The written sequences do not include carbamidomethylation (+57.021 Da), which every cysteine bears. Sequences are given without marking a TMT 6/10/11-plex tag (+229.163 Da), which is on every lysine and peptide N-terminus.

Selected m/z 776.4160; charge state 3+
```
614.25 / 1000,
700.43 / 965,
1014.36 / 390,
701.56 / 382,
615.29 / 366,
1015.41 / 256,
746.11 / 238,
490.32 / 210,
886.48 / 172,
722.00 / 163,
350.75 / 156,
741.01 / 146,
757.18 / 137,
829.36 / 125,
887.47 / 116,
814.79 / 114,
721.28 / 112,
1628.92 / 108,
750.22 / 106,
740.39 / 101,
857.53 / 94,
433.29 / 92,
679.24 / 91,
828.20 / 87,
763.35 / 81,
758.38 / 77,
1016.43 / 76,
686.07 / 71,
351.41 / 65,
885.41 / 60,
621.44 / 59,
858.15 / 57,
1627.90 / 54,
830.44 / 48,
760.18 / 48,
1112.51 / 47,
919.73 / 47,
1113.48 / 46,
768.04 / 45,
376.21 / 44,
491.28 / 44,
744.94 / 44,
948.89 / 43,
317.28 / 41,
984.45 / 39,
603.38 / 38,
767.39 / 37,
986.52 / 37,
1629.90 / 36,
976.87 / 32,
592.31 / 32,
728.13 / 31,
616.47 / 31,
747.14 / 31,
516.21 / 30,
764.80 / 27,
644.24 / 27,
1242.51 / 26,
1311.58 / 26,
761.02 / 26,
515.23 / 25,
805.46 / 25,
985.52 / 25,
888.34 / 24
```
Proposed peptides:
#1 SPTVPCLQEEAGEPLGGK (secure)
Calculated mass: 2326.2244 Da
Precursor mass error: +0.7 ppm
Backbone bonds with an ion: 13 of 17
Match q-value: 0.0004
From protein: Pleckstrin homology domain-containing family G member 3 (PLEKHG3, A1L390)
Taxon: Homo sapiens
Assigned peaks:
614.25: b4
700.43: y5
701.56: y5 M+1
615.29: b4 M+1
490.32: y3
886.48: y7
350.75: y5++
741.01: b12-H2O++
829.36: y6
887.47: y7 M+1
814.79: b13++
721.28: b11++
750.22: b12++
857.53: y14++
433.29: y2
621.44: b9++
1627.90: b13
830.44: y6 M+1
1112.51: b8
376.21: y1
491.28: y3 M+1
317.28: b1
984.45: b7
603.38: y4
515.23: b3
805.46: b13-H2O++
985.52: b7 M+1

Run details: Material from Homo sapiens was analysed. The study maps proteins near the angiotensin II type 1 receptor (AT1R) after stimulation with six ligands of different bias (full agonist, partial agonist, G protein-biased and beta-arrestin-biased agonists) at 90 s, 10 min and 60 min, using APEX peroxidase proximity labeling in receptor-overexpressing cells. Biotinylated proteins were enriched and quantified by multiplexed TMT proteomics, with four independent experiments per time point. Recorded for this sample: material: cells (streptavidin-enriched proximity-labeled proteins); genotype: doxycycline-inducible AT1R-APEX overexpression; extract: biotin-streptavidin enrichment; method: TMT multiplexed labeling, Orbitrap. enzyme=trypsin. Spectra were acquired by CID fragmentation. Expect fragment mass errors of up to 0.5 m/z.